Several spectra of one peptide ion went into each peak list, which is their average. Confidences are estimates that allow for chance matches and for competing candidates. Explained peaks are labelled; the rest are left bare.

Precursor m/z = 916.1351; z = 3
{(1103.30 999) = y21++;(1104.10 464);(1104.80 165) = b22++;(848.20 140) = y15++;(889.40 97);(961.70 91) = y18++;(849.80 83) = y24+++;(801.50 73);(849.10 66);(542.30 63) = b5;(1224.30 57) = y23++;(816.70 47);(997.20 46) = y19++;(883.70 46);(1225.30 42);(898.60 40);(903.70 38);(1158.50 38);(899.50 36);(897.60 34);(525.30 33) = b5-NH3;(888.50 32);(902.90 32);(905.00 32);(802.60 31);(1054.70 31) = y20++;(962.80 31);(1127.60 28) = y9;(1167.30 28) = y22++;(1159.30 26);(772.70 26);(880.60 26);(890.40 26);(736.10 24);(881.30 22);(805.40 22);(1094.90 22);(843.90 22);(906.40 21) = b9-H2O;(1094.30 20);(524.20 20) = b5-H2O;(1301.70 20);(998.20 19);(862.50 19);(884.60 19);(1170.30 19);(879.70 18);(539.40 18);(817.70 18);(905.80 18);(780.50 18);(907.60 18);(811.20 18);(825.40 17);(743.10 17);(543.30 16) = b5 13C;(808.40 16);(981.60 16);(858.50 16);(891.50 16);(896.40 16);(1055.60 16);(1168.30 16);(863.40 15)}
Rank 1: SLVNQPDAVGAPINAGDFAEQINHIR
Estimated confidence: very likely, 90%
Could also be: -
Modifications: none
Theoretical neutral mass: 2745.3834 Da
Explained intensity: 50%
Bonds covered: 10 of 25
Source protein: Membrane-bound lytic murein transglycosylase A (mltA, P0A935)
Protein positions: 42-67
Species: Escherichia coli
Residues whose order the peaks leave open: S1-L2, V9-A11, P12-D17, F18-I22, N23-R26

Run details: The sample derives from Escherichia coli. The spectra were recorded with CID fragmentation. Fragment masses are of low resolution, good to about 0.5 m/z.